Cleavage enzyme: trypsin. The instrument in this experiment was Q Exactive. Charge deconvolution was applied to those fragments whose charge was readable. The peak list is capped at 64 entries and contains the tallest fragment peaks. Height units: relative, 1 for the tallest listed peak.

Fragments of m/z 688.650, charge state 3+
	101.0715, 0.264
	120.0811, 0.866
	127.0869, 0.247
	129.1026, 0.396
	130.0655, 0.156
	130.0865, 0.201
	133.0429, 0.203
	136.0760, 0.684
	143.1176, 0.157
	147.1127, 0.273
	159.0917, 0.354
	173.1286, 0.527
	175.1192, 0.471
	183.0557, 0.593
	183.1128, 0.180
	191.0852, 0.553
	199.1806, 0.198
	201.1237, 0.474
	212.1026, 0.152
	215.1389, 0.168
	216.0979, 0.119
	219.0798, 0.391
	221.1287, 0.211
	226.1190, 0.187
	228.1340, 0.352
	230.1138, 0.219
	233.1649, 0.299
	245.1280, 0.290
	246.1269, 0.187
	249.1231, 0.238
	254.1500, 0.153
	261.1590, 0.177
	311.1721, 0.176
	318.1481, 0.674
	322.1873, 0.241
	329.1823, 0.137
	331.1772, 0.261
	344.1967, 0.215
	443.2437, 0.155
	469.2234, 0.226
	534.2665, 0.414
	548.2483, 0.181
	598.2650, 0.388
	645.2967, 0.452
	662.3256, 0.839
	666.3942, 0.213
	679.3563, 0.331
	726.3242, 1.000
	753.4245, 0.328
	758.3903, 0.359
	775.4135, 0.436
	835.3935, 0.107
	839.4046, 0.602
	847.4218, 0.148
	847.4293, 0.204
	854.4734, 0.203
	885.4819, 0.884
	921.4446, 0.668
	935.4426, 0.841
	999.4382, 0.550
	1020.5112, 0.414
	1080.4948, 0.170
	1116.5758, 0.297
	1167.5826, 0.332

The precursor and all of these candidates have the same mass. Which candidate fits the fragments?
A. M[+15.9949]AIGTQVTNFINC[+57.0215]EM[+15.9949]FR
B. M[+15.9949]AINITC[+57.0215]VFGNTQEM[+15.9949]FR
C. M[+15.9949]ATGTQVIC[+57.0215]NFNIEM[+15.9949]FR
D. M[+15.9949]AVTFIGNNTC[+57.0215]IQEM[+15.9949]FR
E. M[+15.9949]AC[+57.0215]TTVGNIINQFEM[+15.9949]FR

D
Compare the matched b and y ions: 5 for A, 6 for B, 5 for C, 9 for D and 5 for E.

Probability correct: 0.99
Fragment matches:
175.1192: y(1)
322.1873: y(2)
469.2234: y(3)
598.2650: y(4)
726.3242: y(5)
839.4046: y(6)
999.4382: y(7)
219.0798: b(2)
318.1481: b(3)
534.2665: y(4)-CH4SO
662.3256: y(5)-CH4SO
775.4135: y(6)-CH4SO
935.4426: y(7)-CH4SO
254.1500: b(3)-CH4SO
548.2483: b(5)-H2O
191.0852: a(2)
101.0715: Imm-Q
120.0811: Imm-F
133.0429: Imm-C(cam)